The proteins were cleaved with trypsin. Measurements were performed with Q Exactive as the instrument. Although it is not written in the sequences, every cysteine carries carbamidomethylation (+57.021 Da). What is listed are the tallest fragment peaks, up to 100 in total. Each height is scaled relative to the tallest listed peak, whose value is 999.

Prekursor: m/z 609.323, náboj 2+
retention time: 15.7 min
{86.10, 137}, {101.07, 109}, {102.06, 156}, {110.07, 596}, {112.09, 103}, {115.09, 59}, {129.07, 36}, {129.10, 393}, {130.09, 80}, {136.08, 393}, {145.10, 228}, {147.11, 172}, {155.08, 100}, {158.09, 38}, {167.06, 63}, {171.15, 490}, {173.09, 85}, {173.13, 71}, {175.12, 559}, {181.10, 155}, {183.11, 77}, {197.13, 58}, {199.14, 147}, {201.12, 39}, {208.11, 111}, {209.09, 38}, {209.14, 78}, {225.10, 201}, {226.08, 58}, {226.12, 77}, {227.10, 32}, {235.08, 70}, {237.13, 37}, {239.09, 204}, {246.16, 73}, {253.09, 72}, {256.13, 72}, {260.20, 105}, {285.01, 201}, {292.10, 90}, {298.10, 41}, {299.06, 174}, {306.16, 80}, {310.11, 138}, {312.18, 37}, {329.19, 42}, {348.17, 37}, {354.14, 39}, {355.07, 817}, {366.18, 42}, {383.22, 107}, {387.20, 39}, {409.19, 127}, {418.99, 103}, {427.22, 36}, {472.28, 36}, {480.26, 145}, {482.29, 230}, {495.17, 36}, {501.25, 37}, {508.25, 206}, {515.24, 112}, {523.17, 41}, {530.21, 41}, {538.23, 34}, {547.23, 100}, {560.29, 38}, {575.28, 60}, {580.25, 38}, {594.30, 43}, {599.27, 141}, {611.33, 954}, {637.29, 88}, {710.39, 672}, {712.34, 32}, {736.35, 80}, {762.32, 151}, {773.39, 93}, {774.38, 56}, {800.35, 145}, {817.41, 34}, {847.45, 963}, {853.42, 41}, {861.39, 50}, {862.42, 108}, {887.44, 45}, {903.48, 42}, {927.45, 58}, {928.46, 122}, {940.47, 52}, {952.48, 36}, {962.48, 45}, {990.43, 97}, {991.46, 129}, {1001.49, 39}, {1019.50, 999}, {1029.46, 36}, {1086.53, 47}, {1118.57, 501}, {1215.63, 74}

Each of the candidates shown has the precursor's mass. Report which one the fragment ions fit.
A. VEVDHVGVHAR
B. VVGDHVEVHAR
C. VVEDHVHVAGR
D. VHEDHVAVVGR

Option B, VVGDHVEVHAR. Matched b and y ions per candidate: 6 for A, 13 for B, 4 for C and 5 for D.

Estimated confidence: confident
Ions assigned: 175.12 (y1), 246.16 (y2), 383.22 (y3), 482.29 (y4), 611.33 (y5), 710.39 (y6), 847.45 (y7), 962.48 (y8), 1019.50 (y9), 1118.57 (y10), 199.14 (b2), 508.25 (b5), 736.35 (b7), 158.09 (y1-NH3), 594.30 (y5-NH3), 1001.49 (y9-H2O), 501.25 (y9-H2O²⁺), 817.41 (b8-H2O), 171.15 (a2), 480.26 (a5), 209.14 (internal HV-CO), 225.10 (internal DH-CO), 237.13 (internal HV), 253.09 (internal DH), 310.11 (internal GDH), 409.19 (internal VGDH), 102.06 (imm(E)), 110.07 (imm(H)), 112.09 (imm(R-NH3))